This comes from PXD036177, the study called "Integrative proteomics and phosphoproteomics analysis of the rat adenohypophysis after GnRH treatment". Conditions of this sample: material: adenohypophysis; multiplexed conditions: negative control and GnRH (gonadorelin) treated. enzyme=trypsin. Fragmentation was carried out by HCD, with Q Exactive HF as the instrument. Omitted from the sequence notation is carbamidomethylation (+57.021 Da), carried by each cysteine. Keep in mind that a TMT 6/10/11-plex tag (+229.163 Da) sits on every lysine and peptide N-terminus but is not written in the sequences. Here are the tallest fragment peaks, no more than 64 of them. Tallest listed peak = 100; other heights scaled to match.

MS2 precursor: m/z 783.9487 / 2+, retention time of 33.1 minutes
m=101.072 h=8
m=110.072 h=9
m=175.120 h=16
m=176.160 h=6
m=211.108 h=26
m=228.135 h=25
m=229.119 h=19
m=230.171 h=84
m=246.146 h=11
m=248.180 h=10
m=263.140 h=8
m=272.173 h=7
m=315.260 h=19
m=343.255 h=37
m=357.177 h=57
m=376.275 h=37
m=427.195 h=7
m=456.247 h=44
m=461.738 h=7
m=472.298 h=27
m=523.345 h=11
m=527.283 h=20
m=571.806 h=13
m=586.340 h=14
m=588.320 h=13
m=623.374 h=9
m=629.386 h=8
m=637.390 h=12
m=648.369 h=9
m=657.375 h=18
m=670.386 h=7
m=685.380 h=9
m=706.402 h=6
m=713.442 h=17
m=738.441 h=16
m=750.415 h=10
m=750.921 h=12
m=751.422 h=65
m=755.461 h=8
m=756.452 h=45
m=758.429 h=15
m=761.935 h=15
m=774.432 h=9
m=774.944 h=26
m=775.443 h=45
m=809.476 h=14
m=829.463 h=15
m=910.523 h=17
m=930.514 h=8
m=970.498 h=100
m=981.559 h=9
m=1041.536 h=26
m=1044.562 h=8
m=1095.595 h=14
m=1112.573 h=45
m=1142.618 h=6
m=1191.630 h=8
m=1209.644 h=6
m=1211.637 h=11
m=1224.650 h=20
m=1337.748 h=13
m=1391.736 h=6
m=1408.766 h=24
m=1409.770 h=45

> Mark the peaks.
{"y1 +K": 376.275, "y2 +F": 523.345, "y3 +N": 637.390, "y4 +T": 738.441, "y5 +A": 809.476, "y6 +T": 910.523, "y7 +A": 981.559, "y8 +N": 1095.595, "y9 +E": 1224.650, "b1 +L": 343.255, "b2 +E": 472.298, "b3 +N": 586.340, "b4 +A": 657.375, "b5 +T": 758.429, "b6 +A": 829.463, "b7 +T": 930.514, "b8 +N": 1044.562, "b9 +F": 1191.630, "a1": 315.260, "a4": 629.386, "precursor-H2O^2+": 774.944, "precursor-NH3^2+": 775.443, "tag ion": 230.171}

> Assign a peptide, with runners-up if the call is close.
1. LENATATNFK | 0.99